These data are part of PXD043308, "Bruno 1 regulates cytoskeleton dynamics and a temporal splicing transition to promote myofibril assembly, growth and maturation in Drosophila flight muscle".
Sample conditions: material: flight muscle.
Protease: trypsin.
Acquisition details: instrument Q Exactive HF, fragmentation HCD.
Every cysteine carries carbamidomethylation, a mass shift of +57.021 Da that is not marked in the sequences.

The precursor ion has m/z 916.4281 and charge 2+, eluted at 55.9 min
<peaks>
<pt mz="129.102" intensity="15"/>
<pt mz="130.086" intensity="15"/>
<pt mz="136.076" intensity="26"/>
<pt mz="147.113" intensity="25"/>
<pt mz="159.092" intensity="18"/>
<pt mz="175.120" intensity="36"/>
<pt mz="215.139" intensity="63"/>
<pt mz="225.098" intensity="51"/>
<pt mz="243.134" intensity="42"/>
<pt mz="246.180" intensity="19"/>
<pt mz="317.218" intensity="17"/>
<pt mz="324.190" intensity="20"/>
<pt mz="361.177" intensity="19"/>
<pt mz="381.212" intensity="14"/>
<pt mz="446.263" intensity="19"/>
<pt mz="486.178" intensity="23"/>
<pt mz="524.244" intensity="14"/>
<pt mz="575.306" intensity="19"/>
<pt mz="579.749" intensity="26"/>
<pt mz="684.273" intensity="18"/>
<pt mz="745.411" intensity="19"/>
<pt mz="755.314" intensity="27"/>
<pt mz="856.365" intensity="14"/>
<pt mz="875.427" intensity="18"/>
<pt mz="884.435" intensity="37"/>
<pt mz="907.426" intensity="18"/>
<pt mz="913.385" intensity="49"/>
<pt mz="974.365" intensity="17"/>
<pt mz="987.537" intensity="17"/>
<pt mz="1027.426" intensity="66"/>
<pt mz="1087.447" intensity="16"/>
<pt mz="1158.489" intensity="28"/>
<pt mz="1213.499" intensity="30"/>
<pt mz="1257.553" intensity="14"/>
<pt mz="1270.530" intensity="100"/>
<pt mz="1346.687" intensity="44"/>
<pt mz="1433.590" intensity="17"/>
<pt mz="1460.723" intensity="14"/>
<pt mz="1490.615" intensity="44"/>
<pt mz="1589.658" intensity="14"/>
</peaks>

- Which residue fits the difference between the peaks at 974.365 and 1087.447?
  Difference 113.082, in line with leucine or isoleucine (L/I) (residue mass 113.084).

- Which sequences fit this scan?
  HSM(ox)NPFDEIAVEEAVK (confidence 0.99)

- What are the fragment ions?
  - 129.102: y1-H2O
- 130.086: y1-NH3
- 147.113: y1
- 225.098: b2
- 246.180: y2
- 317.218: y3
- 446.263: y4
- 486.178: b4
- 575.306: y5
- 579.749: b10++
- 745.411: y7
- 884.435: p-CH4SO++
- 907.426: p-H2O++
- 974.365: b8
- 987.537: y9
- 1087.447: b9
- 1158.489: b10
- 1257.553: b11
- 1346.687: y12
- 1460.723: y13
Another precursor seems to contribute: EIVGYGWNGTACYADR [z=2] - y1 175.120, b2 243.134, y4 524.244, y5 684.273, y6 755.314, y7 856.365, y8 913.385, y9 1027.426, y10 1213.499, y11 1270.530, y12 1433.590, y13 1490.615